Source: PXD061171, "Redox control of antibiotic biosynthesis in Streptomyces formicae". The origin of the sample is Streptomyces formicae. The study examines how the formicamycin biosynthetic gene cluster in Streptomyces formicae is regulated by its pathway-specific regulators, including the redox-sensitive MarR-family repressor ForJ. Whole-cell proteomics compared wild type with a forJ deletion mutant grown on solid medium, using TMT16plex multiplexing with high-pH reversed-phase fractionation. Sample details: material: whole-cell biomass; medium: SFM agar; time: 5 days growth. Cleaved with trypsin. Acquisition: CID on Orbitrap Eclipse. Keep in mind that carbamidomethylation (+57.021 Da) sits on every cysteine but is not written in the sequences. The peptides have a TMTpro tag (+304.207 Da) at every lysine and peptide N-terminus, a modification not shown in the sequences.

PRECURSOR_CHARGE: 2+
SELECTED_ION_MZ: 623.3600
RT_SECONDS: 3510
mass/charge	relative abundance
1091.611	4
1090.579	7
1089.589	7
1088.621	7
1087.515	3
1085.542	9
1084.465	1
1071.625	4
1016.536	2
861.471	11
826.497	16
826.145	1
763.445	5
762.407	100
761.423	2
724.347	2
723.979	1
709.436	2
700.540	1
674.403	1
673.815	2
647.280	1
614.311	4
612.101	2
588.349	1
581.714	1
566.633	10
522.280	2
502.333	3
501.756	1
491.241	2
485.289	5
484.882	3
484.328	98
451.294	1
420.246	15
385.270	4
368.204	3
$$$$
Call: DAGVDVPLR
Reliability: 99%
Theoretical neutral mass: 1244.7049 Da
Error: +0.4 ppm
Share of listed intensity explained: 72%
Bond coverage: 4 of 8
Protein: 1-deoxy-D-xylulose-5-phosphate synthase (dxs, A0A291QIA1)
Protein's organism: Streptomyces formicae
Stretches of unproven order: A2-D5, P7-L8
Interpreted peaks: 385.270 (y3) | 420.246 (b1) | 484.328 (y4) | 762.407 (b5) | 826.497 (y8) | 861.471 (b6) | 1071.625 (b8)